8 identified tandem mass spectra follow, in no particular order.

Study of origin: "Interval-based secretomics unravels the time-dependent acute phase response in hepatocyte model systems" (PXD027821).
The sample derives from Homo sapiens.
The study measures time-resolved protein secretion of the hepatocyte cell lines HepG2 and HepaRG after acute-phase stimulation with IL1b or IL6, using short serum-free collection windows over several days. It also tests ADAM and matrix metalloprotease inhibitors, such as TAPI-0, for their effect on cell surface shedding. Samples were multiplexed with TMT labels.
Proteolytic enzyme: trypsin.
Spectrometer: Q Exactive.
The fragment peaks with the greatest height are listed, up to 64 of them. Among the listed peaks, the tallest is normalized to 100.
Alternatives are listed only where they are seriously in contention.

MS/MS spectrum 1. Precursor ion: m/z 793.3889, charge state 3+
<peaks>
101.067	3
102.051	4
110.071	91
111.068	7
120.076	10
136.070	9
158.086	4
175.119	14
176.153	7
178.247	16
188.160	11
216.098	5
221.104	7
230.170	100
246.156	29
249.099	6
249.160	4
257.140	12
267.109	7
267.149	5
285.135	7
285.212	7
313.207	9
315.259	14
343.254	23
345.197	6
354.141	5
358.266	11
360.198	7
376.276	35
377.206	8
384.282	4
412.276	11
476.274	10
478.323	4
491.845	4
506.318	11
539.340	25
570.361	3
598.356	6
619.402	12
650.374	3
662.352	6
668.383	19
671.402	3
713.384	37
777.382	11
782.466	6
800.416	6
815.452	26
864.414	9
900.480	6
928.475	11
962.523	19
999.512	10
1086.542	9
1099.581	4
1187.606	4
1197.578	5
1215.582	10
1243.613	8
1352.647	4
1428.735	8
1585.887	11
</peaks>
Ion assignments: y1 (376.276), y2 (539.340), y3 (668.383), y4 (815.452), y5 (962.523), y6 (1099.581), b1 (377.206), b2 (476.274), b3 (662.352), b4 (777.382), b5 (864.414), y1-H2O (358.266), y3-H2O (650.374), b2-CH4SO (412.276), b3-CH4SO (598.356), b4-CH4SO (713.384), b5-CH4SO (800.416), b6-CH4SO (928.475), b7-CH4SO (999.512), b8-CH4SO (1086.542), b9-CH4SO (1215.582), b10-CH4SO (1352.647), SEH internal (354.141), imm(H) (110.071), tag ion (230.170)
Interpretation: [TMT6plex]-M[Oxidation]VWDSQASEHFFEYK[TMT6plex]
Probability correct: 99%
PTMs: a TMT 6/10/11-plex tag on the N-terminus, oxidation on M1 and a TMT 6/10/11-plex tag on K15
Protein match: Chitinase domain-containing protein 1 (CHID1, Q9BWS9)
Stretches of unproven order: Q6-E9

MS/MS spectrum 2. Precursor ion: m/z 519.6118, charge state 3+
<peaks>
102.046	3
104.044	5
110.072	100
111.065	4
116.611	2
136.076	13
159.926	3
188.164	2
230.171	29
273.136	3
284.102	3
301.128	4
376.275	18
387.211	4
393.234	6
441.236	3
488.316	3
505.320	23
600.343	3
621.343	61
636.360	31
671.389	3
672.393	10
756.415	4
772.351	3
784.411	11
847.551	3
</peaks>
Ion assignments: y1 (376.275), y2 (505.320), y3 (636.360), y4^2 (387.211), b1 (393.234), b3 (621.343), b4 (784.411), a4 (756.415), YH-CO internal (273.136), YH internal (301.128), imm(H) (110.072), imm(Y) (136.076), tag ion (230.171)
Interpretation: [TMT6plex]-YLDYHMEK[TMT6plex]
Probability correct: 99%
PTMs: a TMT 6/10/11-plex tag on the N-terminus and a TMT 6/10/11-plex tag on K8
Protein match: Arsenite methyltransferase (AS3MT, Q9HBK9)
Stretches of unproven order: L2-D3

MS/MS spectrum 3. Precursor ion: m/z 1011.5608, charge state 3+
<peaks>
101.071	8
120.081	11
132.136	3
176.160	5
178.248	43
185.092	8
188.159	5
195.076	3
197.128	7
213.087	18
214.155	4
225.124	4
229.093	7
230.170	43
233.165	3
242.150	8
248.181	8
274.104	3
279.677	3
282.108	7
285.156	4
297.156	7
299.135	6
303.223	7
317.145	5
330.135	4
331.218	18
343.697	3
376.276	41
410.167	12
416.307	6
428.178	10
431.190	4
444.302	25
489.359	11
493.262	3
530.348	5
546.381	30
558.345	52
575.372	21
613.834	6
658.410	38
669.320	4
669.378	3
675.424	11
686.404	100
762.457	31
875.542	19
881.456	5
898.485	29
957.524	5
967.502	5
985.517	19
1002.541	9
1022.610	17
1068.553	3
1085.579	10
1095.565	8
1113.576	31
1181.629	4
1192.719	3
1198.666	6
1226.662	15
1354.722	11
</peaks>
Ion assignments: y1 (376.276), y2 (489.359), y3 (546.381), y4 (675.424), y5 (762.457), y6 (875.542), y7 (1022.610), y9 (1192.719), b1 (331.218), b2 (444.302), b3 (558.345), b4 (686.404), b6 (898.485), b7 (985.517), b8 (1113.576), b9 (1226.662), b10 (1354.722), b4-NH3 (669.378), b6-NH3 (881.456), b7-H2O (967.502), b8-H2O (1095.565), a1 (303.223), a2 (416.307), a3 (530.348), a4 (658.410), a7 (957.524), a8 (1085.579), a9 (1198.666), PD-CO internal (185.092), PD internal (213.087), QL-CO internal (214.155), GNG internal (229.093), QL internal (242.150), SEG internal (274.104), NGL internal (285.156), QPDS internal (428.178), PDSQLQ internal (669.320), imm(Q) (101.071), imm(F) (120.081), tag ion (230.170)
Interpretation: [TMT6plex]-TLNQPDSQLQLTTGNGLFLSEGLK[TMT6plex]
Probability correct: 99%
PTMs: a TMT 6/10/11-plex tag on the N-terminus and a TMT 6/10/11-plex tag on K24
Protein match: Alpha-1-antitrypsin (SERPINA1, P01009)
Stretches of unproven order: P5-D6, L11-N15, G16-L17

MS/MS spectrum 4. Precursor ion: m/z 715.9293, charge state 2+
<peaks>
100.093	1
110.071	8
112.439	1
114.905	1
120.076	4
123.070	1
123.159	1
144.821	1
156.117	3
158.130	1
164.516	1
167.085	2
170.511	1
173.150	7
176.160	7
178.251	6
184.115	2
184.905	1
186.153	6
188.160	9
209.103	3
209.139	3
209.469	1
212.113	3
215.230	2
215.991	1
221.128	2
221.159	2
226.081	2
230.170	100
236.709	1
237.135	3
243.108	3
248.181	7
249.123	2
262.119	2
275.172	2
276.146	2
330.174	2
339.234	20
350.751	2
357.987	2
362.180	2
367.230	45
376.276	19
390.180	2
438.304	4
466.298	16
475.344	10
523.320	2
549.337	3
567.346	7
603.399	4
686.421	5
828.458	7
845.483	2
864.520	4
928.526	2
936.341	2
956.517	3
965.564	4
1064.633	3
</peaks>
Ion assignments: y1 (376.276), y2 (475.344), y3 (603.399), y5 (864.520), y6 (965.564), y7 (1064.633), b1 (367.230), b2 (466.298), b3 (567.346), b5 (828.458), b6 (956.517), b3-H2O (549.337), a1 (339.234), a2 (438.304), a6 (928.526), TF-CO internal (221.128), NQ internal (243.108), TF internal (249.123), FN internal (262.119), FNQ internal (390.180), imm(H) (110.071), tag ion (230.170)
Interpretation: [TMT6plex]-HVTFNQVK[TMT6plex]
Probability correct: 99%
PTMs: a TMT 6/10/11-plex tag on the N-terminus and a TMT 6/10/11-plex tag on K8
Protein match: Tryptophan--tRNA ligase, cytoplasmic (WARS1, P23381)
Stretches of unproven order: F4-N5

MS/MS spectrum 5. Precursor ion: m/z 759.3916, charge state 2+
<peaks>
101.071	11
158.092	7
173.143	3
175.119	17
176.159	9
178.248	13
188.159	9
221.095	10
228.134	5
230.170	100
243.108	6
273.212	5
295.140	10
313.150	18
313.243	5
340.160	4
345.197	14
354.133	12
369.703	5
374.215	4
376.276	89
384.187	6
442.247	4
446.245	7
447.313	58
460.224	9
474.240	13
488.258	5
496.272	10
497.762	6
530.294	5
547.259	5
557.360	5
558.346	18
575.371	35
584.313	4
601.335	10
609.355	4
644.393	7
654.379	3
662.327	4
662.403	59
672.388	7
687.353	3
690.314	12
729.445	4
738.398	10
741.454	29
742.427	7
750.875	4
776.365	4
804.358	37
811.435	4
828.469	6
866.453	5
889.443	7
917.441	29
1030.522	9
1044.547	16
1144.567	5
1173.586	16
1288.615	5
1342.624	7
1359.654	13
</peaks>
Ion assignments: y1 (175.119), y3 (374.215), y4 (488.258), y7 (828.469), y9 (1044.547), y10 (1173.586), b1 (345.197), b2 (474.240), b4 (690.314), b5 (804.358), b6 (917.441), b7 (1030.522), b8 (1144.567), y1-NH3 (158.092), y5-NH3 (584.313), y7-NH3 (811.435), a2 (446.245), a5 (776.365), a6 (889.443), parent-NH3^2 (750.875), imm(Q) (101.071), tag ion (230.170)
Interpretation: [TMT6plex]-DESENLLNQAR
Probability correct: 99%
PTMs: a TMT 6/10/11-plex tag on the N-terminus
Protein match: Laminin subunit alpha-4 (LAMA4, Q16363)
Stretches of unproven order: S3-E4, Q9-A10

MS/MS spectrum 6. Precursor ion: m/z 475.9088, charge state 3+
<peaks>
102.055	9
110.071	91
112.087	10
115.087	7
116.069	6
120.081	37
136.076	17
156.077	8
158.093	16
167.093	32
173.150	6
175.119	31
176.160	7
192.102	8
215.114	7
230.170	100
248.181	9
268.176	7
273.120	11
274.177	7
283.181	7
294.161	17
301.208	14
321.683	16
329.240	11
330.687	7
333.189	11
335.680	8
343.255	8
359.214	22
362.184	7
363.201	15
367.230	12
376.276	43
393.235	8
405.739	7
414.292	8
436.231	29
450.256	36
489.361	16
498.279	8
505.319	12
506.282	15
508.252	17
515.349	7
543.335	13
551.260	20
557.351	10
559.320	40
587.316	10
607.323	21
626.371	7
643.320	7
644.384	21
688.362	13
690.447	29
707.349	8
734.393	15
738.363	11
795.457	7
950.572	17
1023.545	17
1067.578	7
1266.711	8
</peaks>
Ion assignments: y1 (175.119), y4 (508.252), y5 (607.323), y6 (738.363), b1 (393.235), b2 (450.256), b3 (587.316), b3^2 (294.161), b4 (688.362), y1-NH3 (158.093), y2-NH3 (273.120), b4-H2O^2 (335.680), a3 (559.320), imm(H) (110.071), imm(R-NH3) (112.087), imm(F) (120.081), imm(Y) (136.076), tag ion (230.170)
Interpretation: [TMT6plex]-YGHTMVAFDR
Probability correct: 99%
PTMs: a TMT 6/10/11-plex tag on the N-terminus
Protein match: Leucine-zipper-like transcriptional regulator 1 (LZTR1, Q8N653)
Stretches of unproven order: A7-D9

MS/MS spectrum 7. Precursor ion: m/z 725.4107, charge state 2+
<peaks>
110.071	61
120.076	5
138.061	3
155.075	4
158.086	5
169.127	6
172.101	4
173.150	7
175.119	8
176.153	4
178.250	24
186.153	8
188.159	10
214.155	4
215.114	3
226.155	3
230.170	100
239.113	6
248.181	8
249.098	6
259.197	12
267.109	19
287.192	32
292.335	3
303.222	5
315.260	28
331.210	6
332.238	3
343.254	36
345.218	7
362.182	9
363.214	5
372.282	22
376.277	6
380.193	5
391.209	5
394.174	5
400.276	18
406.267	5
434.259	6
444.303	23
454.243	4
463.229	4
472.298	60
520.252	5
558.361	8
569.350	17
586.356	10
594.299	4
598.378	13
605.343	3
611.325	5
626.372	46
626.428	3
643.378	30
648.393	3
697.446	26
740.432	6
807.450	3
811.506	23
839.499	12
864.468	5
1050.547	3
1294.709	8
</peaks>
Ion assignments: y1 (175.119), y5 (611.325), y7 (807.450), y8 (864.468), y9 (1050.547), b1 (287.192), b2 (400.276), b3 (586.356), b4 (643.378), b5 (740.432), b6 (839.499), y2-NH3 (215.114), y5-NH3 (594.299), a1 (259.197), a2 (372.282), a3 (558.361), a6 (811.506), HEL-H2O internal (362.182), HEL internal (380.193), GPVH internal (391.209), LWGP internal (454.243), PVHE internal (463.229), imm(H) (110.071), tag ion (230.170)
Interpretation: [TMT6plex]-GLWGPVHELGR
Probability correct: 99%
PTMs: a TMT 6/10/11-plex tag on the N-terminus
Protein match: TRPM8 channel-associated factor 1 (TCAF1, Q9Y4C2)
Stretches of unproven order: H7-G10

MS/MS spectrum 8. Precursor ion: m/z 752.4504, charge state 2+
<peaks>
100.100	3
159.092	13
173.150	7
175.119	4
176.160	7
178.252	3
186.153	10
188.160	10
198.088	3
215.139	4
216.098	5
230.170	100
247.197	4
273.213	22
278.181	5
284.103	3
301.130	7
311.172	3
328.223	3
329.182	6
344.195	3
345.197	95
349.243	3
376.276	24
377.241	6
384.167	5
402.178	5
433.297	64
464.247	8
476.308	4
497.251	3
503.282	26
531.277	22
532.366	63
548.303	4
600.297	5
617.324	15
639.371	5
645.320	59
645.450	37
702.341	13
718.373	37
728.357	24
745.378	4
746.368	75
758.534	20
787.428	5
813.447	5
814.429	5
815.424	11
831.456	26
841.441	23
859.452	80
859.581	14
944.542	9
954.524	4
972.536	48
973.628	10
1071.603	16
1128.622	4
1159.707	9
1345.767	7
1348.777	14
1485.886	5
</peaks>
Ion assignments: y1 (376.276), y2 (433.297), y3 (532.366), y4 (645.450), y5 (758.534), y6 (859.581), y7 (973.628), y8 (1159.707), b1 (345.197), b2 (531.277), b3 (645.320), b4 (746.368), b5 (859.452), b6 (972.536), b7 (1071.603), b8 (1128.622), b4-H2O (728.357), b5-H2O (841.441), b6-H2O (954.524), a2 (503.282), a3 (617.324), a4 (718.373), a5 (831.456), a6 (944.542), NT-H2O internal (198.088), TL internal (215.139), NT internal (216.098), WN internal (301.130), NTL-H2O internal (311.172), TLI internal (328.223), NTL internal (329.182), WNT-H2O internal (384.167), WNT internal (402.178), imm(W) (159.092), tag ion (230.170)
Interpretation: [TMT6plex]-DWNTLIVGK[TMT6plex]
Probability correct: 99%
PTMs: a TMT 6/10/11-plex tag on the N-terminus and a TMT 6/10/11-plex tag on K9
Protein match: Protein arginine N-methyltransferase 5 (PRMT5, O14744)
Stretches of unproven order: none